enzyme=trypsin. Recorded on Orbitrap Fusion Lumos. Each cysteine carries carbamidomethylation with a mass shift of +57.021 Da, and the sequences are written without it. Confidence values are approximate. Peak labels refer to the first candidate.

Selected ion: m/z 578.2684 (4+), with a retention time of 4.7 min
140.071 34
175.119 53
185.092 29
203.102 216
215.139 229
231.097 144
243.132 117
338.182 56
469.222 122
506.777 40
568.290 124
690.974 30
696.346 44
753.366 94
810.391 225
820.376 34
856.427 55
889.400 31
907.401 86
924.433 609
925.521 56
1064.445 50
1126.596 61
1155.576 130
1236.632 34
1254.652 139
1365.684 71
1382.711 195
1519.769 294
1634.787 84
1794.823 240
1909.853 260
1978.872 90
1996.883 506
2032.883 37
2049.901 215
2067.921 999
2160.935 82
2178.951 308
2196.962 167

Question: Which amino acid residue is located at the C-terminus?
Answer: Arginine, symbol R.

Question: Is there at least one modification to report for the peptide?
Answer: None to report.

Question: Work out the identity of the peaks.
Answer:
ion	m/z
y1	175.12
int SP	185.09
a2	215.14
b2	243.13
y9^2+	506.78
y15-17^2+	889.40
y8	925.52
y10	1126.60
y11-18	1236.63
y11	1254.65
y12-17	1365.68
y12	1382.71
y13	1519.77
y14	1634.79
y15	1794.82
y16	1909.85
y17-18	1978.87
y17	1996.88
y18-18	2049.90
y18	2067.92
y19-18	2178.95
y19	2196.96

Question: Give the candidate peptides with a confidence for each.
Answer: LEASDCDHQQNSPTLERPGR, firm

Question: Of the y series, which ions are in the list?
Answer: y1, y8, y9, y10, y11, y12, y13, y14, y15, y16, y17, y18 and y19.

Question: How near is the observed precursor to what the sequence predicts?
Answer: Expected m/z 578.2686; deviation -0.4 ppm.

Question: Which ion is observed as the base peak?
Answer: Peak m/z 2067.921 -> y18: the last 18 residues (ASDCDHQQNSPTLERPGR), charge 1+.